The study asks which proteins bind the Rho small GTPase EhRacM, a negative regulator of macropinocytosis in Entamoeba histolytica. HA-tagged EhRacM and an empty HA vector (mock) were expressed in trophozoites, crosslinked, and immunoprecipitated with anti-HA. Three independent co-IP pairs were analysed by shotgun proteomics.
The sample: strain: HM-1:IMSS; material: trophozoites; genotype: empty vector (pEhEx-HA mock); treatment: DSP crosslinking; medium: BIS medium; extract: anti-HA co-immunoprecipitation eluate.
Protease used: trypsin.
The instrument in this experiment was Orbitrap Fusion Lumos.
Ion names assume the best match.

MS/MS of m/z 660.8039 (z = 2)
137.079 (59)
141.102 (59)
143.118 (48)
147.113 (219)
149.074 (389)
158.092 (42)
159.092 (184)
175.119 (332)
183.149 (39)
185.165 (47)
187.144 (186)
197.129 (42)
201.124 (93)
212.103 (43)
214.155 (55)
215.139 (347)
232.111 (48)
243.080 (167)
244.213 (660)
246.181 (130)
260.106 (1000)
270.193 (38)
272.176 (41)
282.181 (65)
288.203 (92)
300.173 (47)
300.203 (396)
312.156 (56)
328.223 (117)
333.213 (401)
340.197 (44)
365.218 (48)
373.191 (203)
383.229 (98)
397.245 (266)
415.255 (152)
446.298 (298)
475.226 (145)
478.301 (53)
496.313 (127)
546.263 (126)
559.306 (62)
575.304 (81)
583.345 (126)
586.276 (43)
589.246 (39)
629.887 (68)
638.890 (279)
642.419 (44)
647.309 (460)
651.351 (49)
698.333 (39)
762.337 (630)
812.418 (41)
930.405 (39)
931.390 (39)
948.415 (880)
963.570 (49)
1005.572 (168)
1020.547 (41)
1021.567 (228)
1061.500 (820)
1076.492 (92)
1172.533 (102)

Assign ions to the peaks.
158.092: y(1)-NH3
159.092: imm W
175.119: y(1)
232.111: a(2)
243.080: b(2)-NH3
260.106: b(2)
272.176: internal LW-CO
300.173: internal LW
373.191: b(3)
475.226: y(4)
546.263: y(5)
586.276: y(10)-H2O²⁺
647.309: y(6)
762.337: y(7)
930.405: y(8)-H2O
931.390: y(8)-NH3
948.415: y(8)
1061.500: y(9)
1172.533: y(10)-NH3

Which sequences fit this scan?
{"MQLWDTAGQDR": "99%"}

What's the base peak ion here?
The m/z 260.106 peak is b(2), meaning the first 2 residues (MQ), charge 1+.

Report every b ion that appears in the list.
b2 and b3.

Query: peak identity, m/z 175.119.
You are looking at y(1) at m/z 175.119, which corresponds to the last residue (R), charge 1+.